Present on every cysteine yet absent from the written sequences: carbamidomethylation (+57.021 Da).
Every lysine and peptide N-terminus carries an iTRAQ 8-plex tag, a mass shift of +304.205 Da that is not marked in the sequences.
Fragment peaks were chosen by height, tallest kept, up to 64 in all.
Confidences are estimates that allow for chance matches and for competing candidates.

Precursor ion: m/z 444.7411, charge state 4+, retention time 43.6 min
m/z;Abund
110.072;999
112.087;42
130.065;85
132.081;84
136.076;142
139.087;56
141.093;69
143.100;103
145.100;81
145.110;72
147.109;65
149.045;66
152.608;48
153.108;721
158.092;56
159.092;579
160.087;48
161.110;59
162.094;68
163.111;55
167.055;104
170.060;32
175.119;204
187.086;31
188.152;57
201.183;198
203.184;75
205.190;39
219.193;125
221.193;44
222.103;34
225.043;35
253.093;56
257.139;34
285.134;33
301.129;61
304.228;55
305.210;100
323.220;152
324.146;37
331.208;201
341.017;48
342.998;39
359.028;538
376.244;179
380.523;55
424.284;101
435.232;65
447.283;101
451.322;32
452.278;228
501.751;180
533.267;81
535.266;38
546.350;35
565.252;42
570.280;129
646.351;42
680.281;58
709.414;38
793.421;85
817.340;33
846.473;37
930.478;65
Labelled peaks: 110.07 -> H immonium, 112.09 -> R-NH3 immonium, 136.08 -> Y immonium, 158.09 -> y1-NH3, 175.12 -> y1, 305.21 -> tag ion, 331.21 -> y3, 376.24 -> b1, 447.28 -> b2, 533.27 -> y5, 546.35 -> b3, 646.35 -> y6, 709.41 -> b4, 793.42 -> y7, 846.47 -> b5, 930.48 -> y8
Likeliest peptide: AAVYHHFISDGVR 99%
Modifications: only the fixed ones | Explained intensity: 32% | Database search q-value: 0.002 | Species: Homo sapiens | Order not shown by the fragments: S9-D10, G11-V12

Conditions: The specimen is from Homo sapiens. The sample: material: uterosacral ligament connective tissue. Digested with trypsin. The experiment used Q Exactive as its mass spectrometer.